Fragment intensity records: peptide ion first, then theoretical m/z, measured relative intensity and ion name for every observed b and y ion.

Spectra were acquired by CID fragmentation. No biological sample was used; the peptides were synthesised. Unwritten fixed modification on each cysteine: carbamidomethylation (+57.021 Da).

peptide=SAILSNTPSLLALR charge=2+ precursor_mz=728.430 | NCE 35
272.160	17 b3
288.203	8 y2
359.240	22 y3
385.245	14 b4
385.250	14 y7^2
435.774	1 y8^2
472.277	28 b5
472.324	28 y4
492.795	1 y9^2
536.311	1 y10^2
585.408	5 y5
586.320	9 b6
592.854	24 y11^2
649.396	16 y12^2
672.440	3 y6
684.914	1 y13^2
687.367	38 b7
769.493	100 y7
784.420	1 b8
870.541	38 y8
871.452	15 b9
984.536	44 b10
984.584	44 y9
1071.616	57 y10
1097.620	12 b11
1168.657	7 b12
1184.700	15 y11
1281.741	4 b13
1297.784	1 y12

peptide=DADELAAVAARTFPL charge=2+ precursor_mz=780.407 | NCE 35
229.155	17 y2
302.098	1 b3
376.223	3 y3
388.227	1 y7^2
431.141	1 b4
473.279	1 y9^2
477.271	2 y4
542.275	3 b11^2
544.225	1 b5
565.340	1 y11^2
592.799	5 b12^2
615.262	4 b6
629.861	5 y12^2
633.372	10 y5
666.333	11 b13^2
686.299	10 b7
687.375	5 y13^2
704.409	9 y6
714.859	44 b14^2
722.893	4 y14^2
775.446	2 y7
785.368	1 b8
856.405	8 b9
874.515	4 y8
927.442	9 b10
945.552	5 y9
1016.589	2 y10
1083.543	9 b11
1129.673	1 y11
1184.591	11 b12
1258.715	1 y12
1331.659	100 b13
1373.742	1 y13
1428.712	1 b14

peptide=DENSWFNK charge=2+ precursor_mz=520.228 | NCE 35
147.113	1 y1
245.077	36 b2
261.156	19 y2
341.171	2 y5^2
359.120	8 b3
398.193	3 y6^2
408.224	32 y3
446.152	19 b4
462.714	6 y7^2
594.303	25 y4
632.231	22 b5
681.336	33 y5
779.299	16 b6
795.378	100 y6
893.342	11 b7
924.421	1 y7

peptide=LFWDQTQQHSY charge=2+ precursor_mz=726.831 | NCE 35
261.160	11 b2
269.113	3 y2
382.172	1 y6^2
406.172	10 y3
446.201	1 y7^2
447.239	7 b3
503.715	2 y8^2
534.231	8 y4
562.266	16 b4
592.778	6 b9^2
596.755	100 y9^2
636.294	20 b10^2
662.289	20 y5
670.289	18 y10^2
690.325	13 b5
763.337	26 y6
791.372	8 b6
891.396	18 y7
919.431	8 b7
1006.422	41 y8
1047.489	6 b8
1184.548	5 b9
1192.502	32 y9
1271.580	1 b10
1339.570	1 y10

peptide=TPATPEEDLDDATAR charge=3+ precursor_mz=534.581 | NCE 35
174.106	1 y3^2
175.119	4 y1
199.108	13 b2
209.624	1 y4^2
246.156	5 y2
267.138	1 y5^2
270.145	3 b3
324.651	6 y6^2
347.204	11 y3
371.193	26 b4
381.193	3 y7^2
418.241	18 y4
438.707	4 y8^2
503.228	5 y9^2
533.268	1 y5
597.288	16 b6
616.276	5 y11^2
648.295	42 y6
702.318	4 y13^2
726.330	17 b7
750.844	8 y14^2
761.379	2 y7
841.357	100 b8
876.406	2 y8
954.441	15 b9
1005.448	1 y9
1069.468	5 b10
1184.495	2 b11
1255.532	1 b12

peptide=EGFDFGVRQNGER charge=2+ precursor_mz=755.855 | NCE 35
304.162	1 y2
334.140	1 b3
361.183	1 y3
380.196	1 y6^2
429.731	1 y7^2
449.167	1 b4
458.241	2 y8^2
475.226	6 y4
531.776	100 y9^2
589.289	2 y10^2
596.235	1 b5
603.284	4 y5
604.278	1 b11^2
653.257	1 b6
691.334	31 y12^2
759.386	1 y6
858.454	1 y7
908.426	1 b8
915.476	1 y8
1036.485	2 b9
1062.544	1 y9
1150.528	1 b10
1207.549	1 b11
1336.592	6 b12

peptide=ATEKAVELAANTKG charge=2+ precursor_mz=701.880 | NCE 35
204.134	3 y2
302.135	2 b3
305.182	9 y3
365.193	1 b7^2
402.217	4 y8^2
419.225	17 y4
430.230	12 b4
457.253	4 b9^2
487.269	1 y10^2
490.262	39 y5
492.772	3 b10^2
501.267	31 b5
549.793	1 b11^2
551.317	24 y11^2
561.299	46 y6
600.317	57 b12^2
600.335	57 b6
615.838	21 y12^2
664.364	6 b13^2
666.362	14 y13^2
674.383	51 y7
729.378	28 b7
803.426	66 y8
842.462	38 b8
902.494	78 y9
913.499	41 b9
973.531	100 y10
984.536	35 b10
1098.579	21 b11
1101.626	14 y11
1199.627	27 b12
1230.669	6 y12
1331.717	1 y13

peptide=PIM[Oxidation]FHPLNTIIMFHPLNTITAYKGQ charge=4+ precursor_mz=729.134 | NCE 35
211.144	1 b2
248.132	1 y4^2
283.650	1 y5^2
321.657	1 b5^2
332.193	5 y3
334.174	7 y6^2
358.180	2 b3
370.183	2 b6^2
390.716	1 y7^2
426.725	6 b7^2
448.242	1 y12^3
483.747	9 b8^2
495.256	15 y4
497.265	1 y13^3
498.261	1 y9^2
505.248	1 b4
534.271	13 b9^2
554.803	3 y10^2
566.293	15 y5
570.295	6 b14^3
590.813	14 b10^2
602.646	1 b15^3
603.330	11 y11^2
616.334	2 y16^3
640.341	6 b16^3
642.307	19 b5
647.355	11 b11^2
650.017	9 y17^3
667.341	100 y6
671.859	8 y12^2
678.355	12 b17^3
712.037	27 b18^3
712.875	31 b12^2
739.360	2 b6
745.394	6 y13^2
749.732	5 b19^3
758.077	14 y20^3
780.425	7 y7
783.415	14 b20^3
786.409	5 b13^2
803.763	3 y21^3
807.094	3 b21^3
810.914	10 y14^2
852.444	5 b7
852.786	5 y22^3
854.939	6 b14^2
861.448	3 b22^3
867.456	53 y15^2
881.473	7 y8
901.798	45 y23^3
904.146	3 b23^3
923.998	9 y16^2
939.492	7 y24^3
960.007	2 b16^2
966.487	4 b8
974.522	8 y17^2
995.516	5 y9
1017.029	15 b17^2
1031.543	21 y18^2
1067.534	79 b9
1067.552	79 b18^2
1088.085	1 y19^2
1108.600	1 y10
1124.094	20 b19^2
1136.612	5 y20^2
1174.618	2 b20^2
1180.618	4 b10
1205.652	9 y11
1210.137	7 b21^2
1278.675	1 y22^2
1291.669	3 b22^2
1293.702	2 b11
1342.711	1 y12
1408.735	1 y24^2
1489.780	1 y13
1571.811	1 b13
1708.870	1 b14
1733.904	1 y15

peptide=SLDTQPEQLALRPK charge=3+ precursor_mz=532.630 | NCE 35
147.113	1 y1
200.637	1 y3^2
201.123	5 b2
244.166	1 y2
257.179	1 y4^2
292.698	1 y5^2
316.150	1 b3
349.240	1 y6^2
400.267	1 y3
413.269	1 y7^2
417.198	1 b4
477.790	1 y8^2
513.351	1 y4
526.317	3 y9^2
545.257	1 b5
584.388	1 y5
590.346	2 y10^2
640.870	9 y11^2
642.309	1 b6
676.862	1 b12^2
698.383	100 y12^2
725.388	1 b13^2
754.925	1 y13^2
771.352	1 b7
825.531	1 y7
899.411	1 b8
1012.495	1 b9
1051.626	1 y9
1083.532	1 b10
1179.684	1 y10

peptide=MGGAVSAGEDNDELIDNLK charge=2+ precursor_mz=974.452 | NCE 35
317.128	4 b4
374.240	20 y3
416.196	12 b5
489.267	43 y4
503.228	7 b6
574.265	12 b7
602.351	24 y5
631.287	2 b8
659.312	2 y11^2
687.823	1 y12^2
715.435	24 y6
723.341	1 y13^2
760.329	7 b9
766.857	6 y14^2
816.392	21 y15^2
844.477	22 y7
851.910	9 y16^2
875.356	11 b10
880.421	9 y17^2
908.932	7 y18^2
959.504	9 y8
989.399	1 b11
1073.547	23 y9
1104.426	15 b12
1188.574	42 y10
1233.469	8 b13
1317.617	17 y11
1346.553	13 b14
1374.638	85 y12
1445.675	45 y13
1459.637	28 b15
1532.708	100 y14
1574.664	12 b16
1631.776	6 y15
1688.707	7 b17
1801.791	4 b18